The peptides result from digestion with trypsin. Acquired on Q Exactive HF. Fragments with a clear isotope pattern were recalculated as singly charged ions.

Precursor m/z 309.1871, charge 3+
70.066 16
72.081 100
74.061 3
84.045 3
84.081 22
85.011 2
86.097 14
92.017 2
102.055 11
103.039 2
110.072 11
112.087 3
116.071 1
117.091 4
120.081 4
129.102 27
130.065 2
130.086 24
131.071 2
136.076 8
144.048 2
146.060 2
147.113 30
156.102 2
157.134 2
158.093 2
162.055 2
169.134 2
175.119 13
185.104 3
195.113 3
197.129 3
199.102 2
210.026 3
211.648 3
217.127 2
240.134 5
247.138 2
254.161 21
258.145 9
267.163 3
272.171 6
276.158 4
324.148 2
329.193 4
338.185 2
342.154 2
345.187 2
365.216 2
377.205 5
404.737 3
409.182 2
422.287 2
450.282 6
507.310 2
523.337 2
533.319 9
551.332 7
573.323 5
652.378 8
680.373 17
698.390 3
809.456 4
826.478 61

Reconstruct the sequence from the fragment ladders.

Converting the precursor at m/z 309.1871 (3+) to neutral mass gives 924.539 Da.

y series | from C-terminus | start H2O + H+ (19.018):
y1 147.113: +128.095 = K
y2 276.158: +129.045 = E
y3 377.205: +101.047 = T
y5 573.323: +196.118 = a gap consistent with P + V
y7 826.478: +253.155 = a gap consistent with P + R
Between the last y ion and the whole peptide (MH+): 99.07 = V

Take a proton (1.007) as the start and read the b series from the N-terminus:
b2 197.129: +196.122 = a gap consistent with P + V
b4 450.282: +253.153 = a gap consistent with P + R

Across the two ladders, b 197.129 to the complement of y 826.478: 97.05 = P
Across the two ladders, b 197.129 to the complement of y 573.323: 156.10 = R
Across the two ladders, b 450.282 to the complement of y 573.323: 97.05 = P
Across the two ladders, b 450.282 to the complement of y 377.205: 99.07 = V

Peptide matched to the spectrum: VPRPVTEK, computed mass 924.539 Da.

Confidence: 99%
Annotation: Imm-V (72.08) | y7 (826.48) | y1 (147.11) | y1-H2O (129.10) | y1-NH3 (130.09) | Imm-K-NH3 (84.08) | int PR (254.16) | int PRPVTE (680.37) | Imm-P (70.07) | Imm-E (102.06) | y2-H2O (258.15) | int PRPVT (551.33) | b4 (450.28) | y3 (377.21) | y5 (573.32) | y2 (276.16) | y7-NH3 (809.46) | Imm-E-H2O (84.05) | Imm-R-NH3 (112.09) | b2 (197.13) | y1 2+ (74.06) | y7-H2O 2+ (404.74) | b4-NH3 2+ (217.13) | a4 (422.29) | y6 2+ (365.22) | a2 (169.13)